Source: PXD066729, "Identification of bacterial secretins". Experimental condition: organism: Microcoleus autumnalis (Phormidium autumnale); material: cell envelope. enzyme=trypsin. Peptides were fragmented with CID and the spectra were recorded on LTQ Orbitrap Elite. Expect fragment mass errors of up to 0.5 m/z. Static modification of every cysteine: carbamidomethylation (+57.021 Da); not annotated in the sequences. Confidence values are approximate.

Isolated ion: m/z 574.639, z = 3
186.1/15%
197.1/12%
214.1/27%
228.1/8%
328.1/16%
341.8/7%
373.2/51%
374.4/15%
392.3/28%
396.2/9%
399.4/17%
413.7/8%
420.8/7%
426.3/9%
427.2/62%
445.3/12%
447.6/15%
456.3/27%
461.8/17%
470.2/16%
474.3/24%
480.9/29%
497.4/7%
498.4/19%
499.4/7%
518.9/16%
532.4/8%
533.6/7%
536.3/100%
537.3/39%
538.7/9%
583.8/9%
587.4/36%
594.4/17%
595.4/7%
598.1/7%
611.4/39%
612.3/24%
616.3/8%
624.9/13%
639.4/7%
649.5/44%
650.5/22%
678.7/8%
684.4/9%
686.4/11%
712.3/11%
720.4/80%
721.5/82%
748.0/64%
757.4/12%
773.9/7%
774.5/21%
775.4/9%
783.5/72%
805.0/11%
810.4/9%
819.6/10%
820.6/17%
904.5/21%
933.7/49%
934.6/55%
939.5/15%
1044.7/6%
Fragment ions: 474.3 [y4+], 587.4 [y5+], 686.4 [y6+], 783.5 [y7+], 392.3 [y7++], 583.8 [y10++], 712.3 [y12++], 748.0 [y13++], 805.0 [y14++], 228.1 [b2+], 427.2 [b4+], 420.8 [b7++], 939.5 [b8+], 470.2 [b8++], 518.9 [b9++], 624.9 [b11++], 774.5 [b14++], 456.3 [y4-H2O+], 639.4 [y11-H2O++]
Shortlist: {"LNAQEHM[+15.9949]VPVLGLER": "very high"}
Modifications: oxidation on M7 | Matched intensity: 32% | Bonds covered: 11 of 14 | Precursor neutral mass: 1720.895 Da | Order taken from the database: H6-M7, G12-E14